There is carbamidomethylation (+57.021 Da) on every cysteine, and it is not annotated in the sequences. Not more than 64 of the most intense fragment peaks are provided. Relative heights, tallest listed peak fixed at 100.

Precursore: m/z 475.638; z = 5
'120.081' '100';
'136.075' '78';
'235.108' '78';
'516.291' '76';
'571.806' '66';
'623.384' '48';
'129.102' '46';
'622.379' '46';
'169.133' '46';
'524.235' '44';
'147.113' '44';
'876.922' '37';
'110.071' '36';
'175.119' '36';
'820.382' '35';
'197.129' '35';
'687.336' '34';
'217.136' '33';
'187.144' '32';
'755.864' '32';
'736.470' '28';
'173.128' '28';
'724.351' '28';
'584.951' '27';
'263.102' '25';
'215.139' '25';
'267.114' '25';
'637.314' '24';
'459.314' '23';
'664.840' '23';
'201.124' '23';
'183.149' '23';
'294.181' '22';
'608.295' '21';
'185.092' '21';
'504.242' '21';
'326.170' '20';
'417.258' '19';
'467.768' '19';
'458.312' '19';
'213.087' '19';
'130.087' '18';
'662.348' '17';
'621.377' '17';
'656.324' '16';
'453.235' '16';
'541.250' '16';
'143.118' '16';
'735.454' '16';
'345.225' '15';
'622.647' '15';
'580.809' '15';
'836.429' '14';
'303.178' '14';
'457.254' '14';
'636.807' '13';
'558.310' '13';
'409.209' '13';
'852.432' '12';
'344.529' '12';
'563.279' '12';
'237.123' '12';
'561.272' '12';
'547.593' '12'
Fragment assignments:
mz,ion
175.119,y(1) +R
303.178,y(2) +Q
563.279,y(9)++
636.807,y(10)++ +F
687.336,y(11)++ +T
755.864,y(12)++ +H
504.242,y(12)+++
820.382,y(13)++ +E
876.922,y(14)++ +L
584.951,y(14)+++
622.647,y(15)+++ +I
656.324,y(16)+++ +T
217.136,a(2)
110.071,H immonium
120.081,F immonium
136.075,Y immonium
What it could be:
1. IMYTILEHTFHVREGDEQR (0.99)
Calculated mass: 2373.1536 Da
Explained intensity: 30%
Bonds covered: 10 of 18
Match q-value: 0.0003
Protein match: Glycine--tRNA ligase (Gars1, Q9CZD3)
Location: 574-592
Organism: Mus musculus

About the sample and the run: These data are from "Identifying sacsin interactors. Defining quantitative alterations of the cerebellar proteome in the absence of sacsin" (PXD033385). Organisms in this study: Homo sapiens and Mus musculus. enzyme=trypsin. How were the ions fragmented? By HCD.